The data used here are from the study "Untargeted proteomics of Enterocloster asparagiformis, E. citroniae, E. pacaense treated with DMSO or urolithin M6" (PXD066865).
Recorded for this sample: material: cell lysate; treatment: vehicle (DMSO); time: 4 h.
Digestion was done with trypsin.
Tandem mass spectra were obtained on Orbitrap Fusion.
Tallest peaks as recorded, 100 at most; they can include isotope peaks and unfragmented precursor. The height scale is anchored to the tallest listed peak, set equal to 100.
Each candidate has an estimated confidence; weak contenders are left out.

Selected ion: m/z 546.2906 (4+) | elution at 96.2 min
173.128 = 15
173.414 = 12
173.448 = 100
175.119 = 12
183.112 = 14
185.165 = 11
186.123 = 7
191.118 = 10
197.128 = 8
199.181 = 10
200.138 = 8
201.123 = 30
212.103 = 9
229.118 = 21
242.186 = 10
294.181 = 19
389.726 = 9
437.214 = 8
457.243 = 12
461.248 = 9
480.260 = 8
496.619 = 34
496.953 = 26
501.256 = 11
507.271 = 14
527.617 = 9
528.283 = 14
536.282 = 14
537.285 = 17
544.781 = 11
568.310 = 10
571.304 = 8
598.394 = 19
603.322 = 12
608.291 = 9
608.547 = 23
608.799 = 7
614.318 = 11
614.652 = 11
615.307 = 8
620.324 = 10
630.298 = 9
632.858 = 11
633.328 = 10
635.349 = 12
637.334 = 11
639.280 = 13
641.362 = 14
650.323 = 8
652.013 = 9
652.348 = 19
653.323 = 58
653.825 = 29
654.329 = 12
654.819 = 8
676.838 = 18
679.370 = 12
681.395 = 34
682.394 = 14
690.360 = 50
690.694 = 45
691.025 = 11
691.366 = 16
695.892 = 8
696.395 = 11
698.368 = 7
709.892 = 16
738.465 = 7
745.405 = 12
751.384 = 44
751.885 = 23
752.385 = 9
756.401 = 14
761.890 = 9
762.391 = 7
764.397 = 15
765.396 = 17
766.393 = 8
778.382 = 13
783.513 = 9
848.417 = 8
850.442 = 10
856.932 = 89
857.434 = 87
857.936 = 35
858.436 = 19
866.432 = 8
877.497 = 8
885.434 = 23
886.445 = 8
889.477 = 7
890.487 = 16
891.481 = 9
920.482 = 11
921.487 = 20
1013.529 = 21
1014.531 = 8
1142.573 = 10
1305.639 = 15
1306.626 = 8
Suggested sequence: LDLKPNPVYEKEDIAYFK
Confidence in the match: confident, 99%
Molecular formula: C103H156N22O30 | Error: -1.1 ppm | Bonds covered: 15 of 17 | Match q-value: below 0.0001 | Species: [Clostridium] asparagiforme | Order taken from the database: P5-N6, F17-K18
Interpreted peaks: 294.181 is y2 | 457.243 is y3 | 528.283 is y4 | 641.362 is y5 | 756.401 is y6 | 885.434 is y7 | 1013.529 is y8 | 507.271 is y8(2+) | 1142.573 is y9 | 1305.639 is y10 | 653.323 is y10(2+) | 751.384 is y12(2+) | 501.256 is y12(3+) | 856.932 is y14(2+) | 614.318 is y15(3+) | 652.013 is y16(3+) | 690.360 is y17(3+) | 229.118 is b2 | 681.395 is b6 | 389.726 is b7(2+) | 848.417 is y14-NH3(2+) | 201.123 is a2 | 614.652 is y15(3+) M+1 | 652.348 is y16(3+) M+1 | 653.825 is y10(2+) M+1 | 654.329 is y10(2+) M+2 | 682.394 is b6 M+1 | 690.694 is y17(3+) M+1 | 691.025 is y17(3+) M+2 | 751.885 is y12(2+) M+1 | 752.385 is y12(2+) M+2 | 857.434 is y14(2+) M+1 | 857.936 is y14(2+) M+2 | 858.436 is y14(2+) M+3 | 886.445 is y7 M+1 | 1014.531 is y8 M+1